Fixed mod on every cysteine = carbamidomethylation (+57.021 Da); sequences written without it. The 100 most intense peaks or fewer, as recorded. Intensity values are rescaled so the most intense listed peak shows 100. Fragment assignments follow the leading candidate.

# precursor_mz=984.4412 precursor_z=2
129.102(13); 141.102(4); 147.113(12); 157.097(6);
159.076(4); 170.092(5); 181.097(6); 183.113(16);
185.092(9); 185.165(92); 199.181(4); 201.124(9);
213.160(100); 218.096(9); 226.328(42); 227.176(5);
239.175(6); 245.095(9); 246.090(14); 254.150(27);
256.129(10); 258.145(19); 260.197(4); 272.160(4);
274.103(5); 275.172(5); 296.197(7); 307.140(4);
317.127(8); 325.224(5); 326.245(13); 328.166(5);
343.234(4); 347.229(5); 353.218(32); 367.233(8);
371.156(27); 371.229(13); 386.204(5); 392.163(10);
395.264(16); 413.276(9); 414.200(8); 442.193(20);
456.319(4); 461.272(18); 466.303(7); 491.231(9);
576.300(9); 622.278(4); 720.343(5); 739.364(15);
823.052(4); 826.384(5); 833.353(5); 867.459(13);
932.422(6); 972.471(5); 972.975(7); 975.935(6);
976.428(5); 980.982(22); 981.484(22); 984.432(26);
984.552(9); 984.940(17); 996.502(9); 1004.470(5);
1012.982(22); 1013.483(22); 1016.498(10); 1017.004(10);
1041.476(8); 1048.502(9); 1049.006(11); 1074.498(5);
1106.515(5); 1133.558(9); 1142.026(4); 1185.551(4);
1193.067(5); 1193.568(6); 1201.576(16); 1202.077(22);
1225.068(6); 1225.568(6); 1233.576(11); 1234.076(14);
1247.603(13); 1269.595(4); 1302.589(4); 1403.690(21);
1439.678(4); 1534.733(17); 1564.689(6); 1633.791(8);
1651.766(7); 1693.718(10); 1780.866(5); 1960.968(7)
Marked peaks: 1013.483 -> a9, 258.145 -> y2-NH3, 246.090 -> b2, 129.102 -> y1-H2O, 147.113 -> y1, 1693.718 -> b14, 218.096 -> a2, 317.127 -> b3, 1041.476 -> b9, 1651.766 -> y13, 1564.689 -> b13, 975.935 -> p-NH3^2, 275.172 -> y2, 386.204 -> y3-H2O, 720.343 -> y11^2, 826.384 -> y13^2, 1439.678 -> y11, 1302.589 -> b11
Proposed peptides: {"NMAPDLRQDFNMMEQK": 0.90}
Modifications: none
Molecular formula: C81H130N24O27S3
Mass error: -1.1 ppm
Cleavages seen: 8 of 15
Protein: Alpha-adducin (Add1, Q63028)
Location: 40-55
Taxon: Rattus norvegicus
Further peaks fit a co-eluting peptide: VIISAPSADAPMFVM[+15.9949]GVNHEKYDNSLK (3+, m/z 983.82): 213.160 -> b2, 260.197 -> y2, 326.245 -> b3, 347.229 -> y3, 413.276 -> b4, 461.272 -> y4, 576.300 -> y5, 739.364 -> y6, 867.459 -> y7, 996.502 -> y8, 1133.558 -> y9, 1247.603 -> y10, 1403.690 -> y12

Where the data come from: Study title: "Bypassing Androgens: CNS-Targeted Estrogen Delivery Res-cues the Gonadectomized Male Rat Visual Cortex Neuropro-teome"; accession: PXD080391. Sample origin: Rattus norvegicus. Sample conditions: strain: Brown Norway; material: visual cortex. The peptides result from digestion with trypsin. Instrument for these spectra: Orbitrap Exploris 480.